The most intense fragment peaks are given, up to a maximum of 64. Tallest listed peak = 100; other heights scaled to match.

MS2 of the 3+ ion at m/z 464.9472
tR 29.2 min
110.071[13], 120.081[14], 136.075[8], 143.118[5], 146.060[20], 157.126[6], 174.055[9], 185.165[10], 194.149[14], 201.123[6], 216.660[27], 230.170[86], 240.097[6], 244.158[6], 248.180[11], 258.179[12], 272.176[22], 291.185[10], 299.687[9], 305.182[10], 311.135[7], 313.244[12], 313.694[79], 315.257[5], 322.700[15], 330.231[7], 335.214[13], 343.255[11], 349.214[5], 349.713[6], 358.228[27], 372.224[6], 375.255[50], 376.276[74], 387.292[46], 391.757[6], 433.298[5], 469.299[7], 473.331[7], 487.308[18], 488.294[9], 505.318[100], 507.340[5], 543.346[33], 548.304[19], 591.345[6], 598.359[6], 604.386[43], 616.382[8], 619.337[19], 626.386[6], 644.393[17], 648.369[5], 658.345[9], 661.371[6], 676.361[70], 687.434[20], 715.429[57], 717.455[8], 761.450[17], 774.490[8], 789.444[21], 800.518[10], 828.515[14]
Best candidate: [TMT6plex]-QW[Trp->Kynurenin]AGLVEK[TMT6plex] (high)
Molecular formula: C58[13C]8H107N13[15N]2O17; Intensity explained: 44%; Backbone bonds with an ion: 7 of 7; Source protein: Apolipoprotein E (APOE, P02649); Protein positions: 293-300; Species: Homo sapiens; Measured neutral mass: 1391.820 Da; Stretches of unproven order: none
Ions assigned: 505.318 is y2; 230.170 is tag ion; 376.276 is y1; 676.361 is b4; 604.386 is y3; 358.228 is b1; 789.444 is b5; 619.337 is b3; 548.304 is b2; 487.308 is y2-H2O; 761.450 is a5; 488.294 is y2-NH3; 658.345 is b4-H2O; 774.490 is y5; 330.231 is a1; 591.345 is a3; 244.158 is y2-H2O++; 648.369 is a4

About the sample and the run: Taxonomy: Homo sapiens. Conditions of this sample: material: vitreous humor. The digestion used trypsin. Spectra from Orbitrap Exploris 480, fragmentation method HCD.